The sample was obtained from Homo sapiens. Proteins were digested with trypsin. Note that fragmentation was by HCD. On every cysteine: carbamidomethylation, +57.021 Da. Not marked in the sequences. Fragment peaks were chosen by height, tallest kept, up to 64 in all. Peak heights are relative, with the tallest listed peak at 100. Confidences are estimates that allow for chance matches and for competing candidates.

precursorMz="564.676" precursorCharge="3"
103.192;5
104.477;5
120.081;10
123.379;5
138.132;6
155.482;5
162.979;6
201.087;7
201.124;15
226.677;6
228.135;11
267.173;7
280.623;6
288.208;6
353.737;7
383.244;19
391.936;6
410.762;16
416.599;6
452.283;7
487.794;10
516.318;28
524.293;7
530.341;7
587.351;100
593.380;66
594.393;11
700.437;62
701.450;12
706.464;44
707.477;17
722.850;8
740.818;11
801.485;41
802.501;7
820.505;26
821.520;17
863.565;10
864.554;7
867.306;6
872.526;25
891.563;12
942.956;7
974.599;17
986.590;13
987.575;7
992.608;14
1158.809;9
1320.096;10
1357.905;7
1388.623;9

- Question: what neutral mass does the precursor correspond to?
  The calculation (m/z − 1.00728) × 3 returns 1691.006 Da.

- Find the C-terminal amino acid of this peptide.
  Residue: arginine (R).

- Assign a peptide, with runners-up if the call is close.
  (ac)-ARLPLLNATIAEVLR
Assignment confidence: 0.99
Also possible: none found

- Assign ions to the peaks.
  587.351	y(5)
593.380	b(5)
700.437	y(6)
706.464	b(6)
801.485	y(7)
516.318	y(4)
820.505	b(7)
872.526	y(8)
383.244	b(3)
974.599	b(9)-18
410.762	b(7)^2+
992.608	b(9)
891.563	b(8)
228.135	internal-LN
487.794	b(9)-18^2+
802.501	b(7)-18
201.087	internal-AE
353.737	b(6)^2+
288.208	y(2)

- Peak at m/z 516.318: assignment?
  Ion: y(4). m/z: 516.318. Corresponds to the last 4 residues (EVLR), charge 1+.